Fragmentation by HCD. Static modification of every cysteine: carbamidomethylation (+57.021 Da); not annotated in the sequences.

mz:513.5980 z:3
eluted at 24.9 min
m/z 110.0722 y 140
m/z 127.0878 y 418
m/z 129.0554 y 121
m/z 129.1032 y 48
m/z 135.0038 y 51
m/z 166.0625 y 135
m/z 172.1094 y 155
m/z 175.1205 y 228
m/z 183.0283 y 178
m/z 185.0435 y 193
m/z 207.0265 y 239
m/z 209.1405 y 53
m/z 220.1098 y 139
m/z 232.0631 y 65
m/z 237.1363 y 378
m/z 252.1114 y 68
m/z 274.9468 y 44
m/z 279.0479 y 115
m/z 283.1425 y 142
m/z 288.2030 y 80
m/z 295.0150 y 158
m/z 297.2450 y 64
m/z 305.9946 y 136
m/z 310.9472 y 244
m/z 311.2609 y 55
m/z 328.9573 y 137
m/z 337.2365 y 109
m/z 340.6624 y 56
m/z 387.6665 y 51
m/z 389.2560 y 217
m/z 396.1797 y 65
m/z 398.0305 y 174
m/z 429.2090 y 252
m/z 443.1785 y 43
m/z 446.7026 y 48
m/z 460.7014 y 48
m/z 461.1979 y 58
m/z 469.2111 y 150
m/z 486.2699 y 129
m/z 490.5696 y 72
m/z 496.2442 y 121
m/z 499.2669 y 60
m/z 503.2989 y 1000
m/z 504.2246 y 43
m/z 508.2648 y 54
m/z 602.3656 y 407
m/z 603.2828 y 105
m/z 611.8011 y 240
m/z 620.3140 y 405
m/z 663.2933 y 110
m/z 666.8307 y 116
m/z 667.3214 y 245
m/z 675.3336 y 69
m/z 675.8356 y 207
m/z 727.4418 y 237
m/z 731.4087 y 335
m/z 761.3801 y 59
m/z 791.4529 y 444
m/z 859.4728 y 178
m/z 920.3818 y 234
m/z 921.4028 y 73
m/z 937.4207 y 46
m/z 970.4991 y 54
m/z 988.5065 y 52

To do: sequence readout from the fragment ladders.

The precursor at m/z 513.5980 with charge 3+ has a neutral mass of 1537.772 Da.

From a start of water plus a proton (19.018), the y ions read from the C-terminal end:
y1 175.1205: +156.1027 = R
y2 288.2030: +113.0825 = L/I
y3 389.2560: +101.0530 = T
y4 503.2989: +114.0429 = N
y5 602.3656: +99.0667 = V
y6 731.4087: +129.0431 = E
y7 859.4728: +128.0641 = Q
y8 988.5065: +129.0337 = E
Beyond the last y ion, up to the whole peptide (MH+): 550.27 = a gap of unknown composition

With a proton (1.007) as the starting point, the b ladder from the N-terminus reads:
b1 172.1094: +171.1021 = K with the terminal +43.01
b? 937.4207: +765.3113 = a gap of unknown composition

The complement of y 988.5065 lies 379.17 from b 172.1094: a gap of unknown composition

Partial sequence: [+43.0058]-K(379.17 Da)EQEVNTLR. Mass does not tell L from I, so L stands for either.

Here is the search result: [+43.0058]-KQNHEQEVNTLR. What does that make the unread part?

379.17 Da is QNH, whose residues add up to 379.160.
Calculated mass 1537.760 Da; observed 1537.772 Da.

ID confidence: 0.99
Ions assigned: 110.0722 -> imm(H), 172.1094 -> b1, 175.1205 -> y1, 252.1114 -> internal NH, 283.1425 -> b2-NH3, 288.2030 -> y2, 340.6624 -> b5²⁺, 389.2560 -> y3, 396.1797 -> b6-NH3²⁺, 460.7014 -> b7-NH3²⁺, 469.2111 -> b7²⁺, 486.2699 -> y4-NH3, 503.2989 -> y4, 602.3656 -> y5, 611.8011 -> y10-NH3²⁺, 620.3140 -> y10²⁺, 663.2933 -> b5-NH3, 675.3336 -> y11-H2O²⁺, 675.8356 -> y11-NH3²⁺, 731.4087 -> y6, 859.4728 -> y7, 920.3818 -> b7-NH3, 937.4207 -> b7, 970.4991 -> y8-H2O, 988.5065 -> y8